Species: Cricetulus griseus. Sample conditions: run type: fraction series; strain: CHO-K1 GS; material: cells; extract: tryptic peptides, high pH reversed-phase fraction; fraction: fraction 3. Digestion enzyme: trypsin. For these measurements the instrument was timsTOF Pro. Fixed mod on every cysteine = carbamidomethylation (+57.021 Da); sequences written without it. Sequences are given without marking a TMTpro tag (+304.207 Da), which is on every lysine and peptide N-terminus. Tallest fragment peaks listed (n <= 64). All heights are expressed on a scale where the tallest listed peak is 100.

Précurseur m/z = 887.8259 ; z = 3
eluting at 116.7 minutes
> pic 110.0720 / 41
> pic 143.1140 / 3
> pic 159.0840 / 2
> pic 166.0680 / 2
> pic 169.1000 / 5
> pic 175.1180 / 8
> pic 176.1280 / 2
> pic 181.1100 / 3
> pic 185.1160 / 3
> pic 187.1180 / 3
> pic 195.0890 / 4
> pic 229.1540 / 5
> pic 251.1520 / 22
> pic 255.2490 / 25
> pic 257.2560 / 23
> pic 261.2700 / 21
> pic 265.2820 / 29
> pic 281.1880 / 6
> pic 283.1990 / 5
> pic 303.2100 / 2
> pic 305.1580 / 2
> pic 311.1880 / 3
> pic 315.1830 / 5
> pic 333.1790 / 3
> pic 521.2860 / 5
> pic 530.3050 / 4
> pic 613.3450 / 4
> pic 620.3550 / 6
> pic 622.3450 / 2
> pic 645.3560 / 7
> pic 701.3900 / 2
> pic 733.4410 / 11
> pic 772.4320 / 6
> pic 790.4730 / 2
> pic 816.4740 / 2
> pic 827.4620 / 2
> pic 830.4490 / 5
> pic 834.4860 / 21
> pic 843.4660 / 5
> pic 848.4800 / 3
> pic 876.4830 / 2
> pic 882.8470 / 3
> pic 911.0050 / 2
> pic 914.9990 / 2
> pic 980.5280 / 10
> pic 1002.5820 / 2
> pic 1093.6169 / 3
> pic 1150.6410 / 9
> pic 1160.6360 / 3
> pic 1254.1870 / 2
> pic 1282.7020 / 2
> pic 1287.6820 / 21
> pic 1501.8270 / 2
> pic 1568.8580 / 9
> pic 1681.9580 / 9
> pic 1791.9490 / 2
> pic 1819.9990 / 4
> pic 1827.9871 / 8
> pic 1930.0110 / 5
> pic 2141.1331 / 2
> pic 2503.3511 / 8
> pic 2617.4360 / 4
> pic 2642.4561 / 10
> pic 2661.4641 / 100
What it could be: {"TDVLTPAGTTIHGLHALEQGGLR": "99%"}
Elemental formula: C110[13C]7H194N32[15N]2O36
Monoisotopic mass: 2660.4571 Da
Precursor error: -0.4 ppm
Matched intensity: 54%
Bonds covered: 14 of 22
Order taken from the database: T1-D2, P6-A7, G8-T9, T10-I11, L17-E18, Q19-L22
Identified fragments: [(110.07, "immonium H"), (175.12, "y1"), (521.29, "b2"), (530.31, "y5"), (620.36, "b3"), (733.44, "b4"), (772.43, "y7"), (816.47, "b5-H2O"), (830.45, "y16²⁺"), (834.49, "b5"), (843.47, "y8"), (980.53, "y9"), (1002.58, "b7"), (1093.62, "y10"), (1150.64, "y11"), (1160.64, "b9"), (1287.68, "y12"), (1501.83, "y14"), (1568.86, "b13"), (1681.96, "b14"), (1827.99, "y18"), (2661.46, "precursor")]